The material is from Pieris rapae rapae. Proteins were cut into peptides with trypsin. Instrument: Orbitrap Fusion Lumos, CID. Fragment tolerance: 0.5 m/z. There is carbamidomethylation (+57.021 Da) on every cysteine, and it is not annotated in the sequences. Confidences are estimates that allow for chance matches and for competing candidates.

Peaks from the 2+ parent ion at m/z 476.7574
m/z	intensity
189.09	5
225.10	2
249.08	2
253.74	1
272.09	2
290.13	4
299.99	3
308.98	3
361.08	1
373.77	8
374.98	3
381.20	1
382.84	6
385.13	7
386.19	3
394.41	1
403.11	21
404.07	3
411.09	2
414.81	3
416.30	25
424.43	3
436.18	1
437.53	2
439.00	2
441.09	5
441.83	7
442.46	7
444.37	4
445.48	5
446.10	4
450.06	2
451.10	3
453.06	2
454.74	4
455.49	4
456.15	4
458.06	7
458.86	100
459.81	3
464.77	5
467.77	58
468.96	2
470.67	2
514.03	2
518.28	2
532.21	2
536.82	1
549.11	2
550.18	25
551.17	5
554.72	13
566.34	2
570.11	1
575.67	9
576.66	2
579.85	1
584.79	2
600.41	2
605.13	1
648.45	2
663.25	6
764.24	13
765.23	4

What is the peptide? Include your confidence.
STTLFIDR
Match confidence: 95%
Other contenders: none

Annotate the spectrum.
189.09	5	b2
225.10	2	?
249.08	2	?
253.74	1	?
272.09	2	?
290.13	4	?
299.99	3	?
308.98	3	?
361.08	1	?
373.77	8	?
374.98	3	?
381.20	1	?
382.84	6	?
385.13	7	?
386.19	3	?
394.41	1	?
403.11	21	y3 or b4
404.07	3	?
411.09	2	?
414.81	3	?
416.30	25	?
424.43	3	?
436.18	1	?
437.53	2	?
439.00	2	?
441.09	5	?
441.83	7	?
442.46	7	?
444.37	4	?
445.48	5	?
446.10	4	?
450.06	2	?
451.10	3	?
453.06	2	?
454.74	4	?
455.49	4	?
456.15	4	?
458.06	7	?
458.86	100	?
459.81	3	?
464.77	5	?
467.77	58	precursor-H2O²⁺
468.96	2	?
470.67	2	?
514.03	2	?
518.28	2	?
532.21	2	?
536.82	1	?
549.11	2	?
550.18	25	y4 or b5
551.17	5	?
554.72	13	?
566.34	2	?
570.11	1	?
575.67	9	?
576.66	2	?
579.85	1	?
584.79	2	?
600.41	2	?
605.13	1	?
648.45	2	?
663.25	6	?
764.24	13	y6
765.23	4	y6 iso1

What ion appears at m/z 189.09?
The signal at m/z 189.09 is annotated b2: the first 2 residues (ST), charge 1+.

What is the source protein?
Tektin (PIBRA_LOCUS5726, A0A9P0TFG6, Pieris brassicae), residues 410 to 417; it is shared, with other genes numbering 1.

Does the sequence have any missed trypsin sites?
There are none.

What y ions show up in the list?
y6.